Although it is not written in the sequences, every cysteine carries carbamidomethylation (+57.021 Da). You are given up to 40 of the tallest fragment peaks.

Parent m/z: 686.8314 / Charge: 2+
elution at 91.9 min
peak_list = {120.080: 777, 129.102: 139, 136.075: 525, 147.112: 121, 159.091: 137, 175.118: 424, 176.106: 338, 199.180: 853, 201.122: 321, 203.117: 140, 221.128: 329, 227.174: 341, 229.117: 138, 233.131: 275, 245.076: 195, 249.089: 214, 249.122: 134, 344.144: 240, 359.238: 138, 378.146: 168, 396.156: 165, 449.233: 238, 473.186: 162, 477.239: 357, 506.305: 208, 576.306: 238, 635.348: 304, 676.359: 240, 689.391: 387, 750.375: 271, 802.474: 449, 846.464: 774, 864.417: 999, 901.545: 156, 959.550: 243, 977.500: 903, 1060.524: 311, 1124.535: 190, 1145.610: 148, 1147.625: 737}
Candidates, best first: {"FTM[Oxidation]INDEFALR": "high"}
Molecular formula: C61H93N15O19S | Theoretical neutral mass: 1371.6493 Da | Precursor mass error: -0.8 ppm | Intensity explained: 37% | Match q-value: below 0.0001 | Measured neutral mass: 1371.648 Da
Peak labels:
imm(F)	120.080
y_1	175.118
a_2	221.128
b_2	249.122
y_3	359.238
b_3-H2O	378.146
b_3	396.156
y_4	506.305
y_5	635.348
y_6	750.375
y_7	864.417
y_8	977.500
y_9	1124.535
Likely interfering peptide: DIDEVILVGGSTR (2+), giving b_2 229.117, b_3 344.144, b_4 473.186, y_5 477.239, y_6 576.306, y_7 689.391, y_8 802.474, y_9 901.545, y_11 1145.610

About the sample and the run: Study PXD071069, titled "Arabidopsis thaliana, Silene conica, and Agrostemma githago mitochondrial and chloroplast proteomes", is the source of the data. Experimental condition: organism: Arabidopsis thaliana; strain: Col-0; material: purified chloroplasts from rosette leaves; time: about 9 weeks after sowing; medium: potting mix, short day (10 h light); extract: PreOmics iST lysis, S-trap tryptic digest. The peptides come from proteins digested with trypsin. Run on Q Exactive HF, fragmented with HCD.